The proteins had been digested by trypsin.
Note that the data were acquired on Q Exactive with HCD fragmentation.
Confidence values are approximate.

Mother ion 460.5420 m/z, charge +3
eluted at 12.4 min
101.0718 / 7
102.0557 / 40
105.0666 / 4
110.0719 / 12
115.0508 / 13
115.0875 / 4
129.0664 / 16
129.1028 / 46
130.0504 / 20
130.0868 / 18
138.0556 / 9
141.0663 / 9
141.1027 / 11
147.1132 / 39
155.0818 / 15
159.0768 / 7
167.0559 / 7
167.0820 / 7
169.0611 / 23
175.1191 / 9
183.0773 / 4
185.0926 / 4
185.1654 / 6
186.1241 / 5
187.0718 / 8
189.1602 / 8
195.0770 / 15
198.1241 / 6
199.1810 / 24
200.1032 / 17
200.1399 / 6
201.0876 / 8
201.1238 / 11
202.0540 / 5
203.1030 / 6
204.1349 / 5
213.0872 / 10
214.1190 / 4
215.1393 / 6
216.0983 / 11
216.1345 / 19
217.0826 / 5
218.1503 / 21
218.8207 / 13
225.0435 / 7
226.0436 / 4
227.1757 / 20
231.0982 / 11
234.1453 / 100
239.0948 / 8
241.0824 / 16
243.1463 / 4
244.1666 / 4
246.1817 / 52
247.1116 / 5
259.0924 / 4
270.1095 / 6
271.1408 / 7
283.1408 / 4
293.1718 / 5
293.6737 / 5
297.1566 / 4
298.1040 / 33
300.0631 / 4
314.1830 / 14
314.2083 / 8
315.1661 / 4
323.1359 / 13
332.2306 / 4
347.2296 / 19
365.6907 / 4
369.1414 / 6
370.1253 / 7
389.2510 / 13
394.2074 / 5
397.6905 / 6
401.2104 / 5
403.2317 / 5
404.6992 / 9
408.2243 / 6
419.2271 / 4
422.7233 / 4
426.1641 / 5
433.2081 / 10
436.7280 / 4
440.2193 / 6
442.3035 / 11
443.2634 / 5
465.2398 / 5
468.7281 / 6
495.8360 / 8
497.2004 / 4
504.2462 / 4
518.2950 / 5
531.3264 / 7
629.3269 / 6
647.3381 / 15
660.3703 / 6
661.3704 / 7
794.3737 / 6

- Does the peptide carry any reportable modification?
  Yes. To be listed: oxidation on M8 and a diglycine remnant of ubiquitin on K11.

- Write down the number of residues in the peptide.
  Its length is 12 residues.

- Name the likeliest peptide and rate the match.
  EGEAGAAM(ox)EEK(gg)K (0.99)

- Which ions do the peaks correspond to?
    102.0557 a1+
  129.1028 y1-H2O+
  130.0868 y1-NH3+
  147.1132 y1+
  159.0768 a2+
  169.0611 b2-H2O+
  187.0718 b2+
  200.1032 internal AGA
  271.1408 internal AGAA
  298.1040 b3-H2O+
  315.1661 y4-H2O++
  365.6907 y5-CH4SO++
  369.1414 b4-H2O+
  389.2510 y2+
  397.6905 y5++
  401.2104 y6-CH4SO++
  426.1641 b5-H2O+
  433.2081 y6++
  436.7280 y7-CH4SO++
  468.7281 y7++
  497.2004 b6-H2O+
  518.2950 y3+
  629.3269 y4-H2O+
  647.3381 y4+
  794.3737 y5+

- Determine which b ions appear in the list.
  b2.

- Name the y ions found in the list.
  y1, y2, y3, y4, y5, y6 and y7.

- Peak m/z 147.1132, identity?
  The signal at m/z 147.1132 corresponds to y1+, namely the last residue (K), charge 1+.